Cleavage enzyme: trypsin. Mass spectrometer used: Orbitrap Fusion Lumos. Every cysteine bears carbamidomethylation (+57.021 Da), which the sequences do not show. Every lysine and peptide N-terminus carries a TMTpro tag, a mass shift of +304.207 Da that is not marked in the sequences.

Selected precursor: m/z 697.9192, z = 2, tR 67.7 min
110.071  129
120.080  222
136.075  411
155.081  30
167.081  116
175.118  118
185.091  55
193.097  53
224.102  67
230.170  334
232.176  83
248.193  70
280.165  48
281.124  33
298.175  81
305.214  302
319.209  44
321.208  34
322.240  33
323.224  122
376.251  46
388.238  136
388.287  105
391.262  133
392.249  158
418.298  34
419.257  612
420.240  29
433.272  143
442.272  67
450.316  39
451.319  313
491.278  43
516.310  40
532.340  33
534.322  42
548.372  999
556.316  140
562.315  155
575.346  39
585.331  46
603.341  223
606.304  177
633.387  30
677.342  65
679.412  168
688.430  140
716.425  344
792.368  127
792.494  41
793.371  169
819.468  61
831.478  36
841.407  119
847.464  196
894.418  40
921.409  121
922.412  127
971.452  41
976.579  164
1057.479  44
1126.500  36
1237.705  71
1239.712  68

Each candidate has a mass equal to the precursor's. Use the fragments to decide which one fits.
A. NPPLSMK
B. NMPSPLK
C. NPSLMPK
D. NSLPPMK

C
The number of matched b and y ions is 4 for A, 3 for B, 10 for C and 5 for D.

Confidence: secure
Fragment annotation:
int. PS-H2O	167.081
int. PS	185.091
int. PSL-H2O	280.165
int. PSL	298.175
tag ion	305.214
y(4)-NH3 2+	388.238
a(1)	391.262
b(1)	419.257
y(1)	451.319
b(2)	516.310
y(2)	548.372
a(3)	575.346
b(3)-H2O	585.331
b(3)	603.341
y(3)	679.412
a(4)	688.430
b(4)	716.425
y(4)	792.494
a(5)	819.468
b(5)	847.464
y(6)	976.579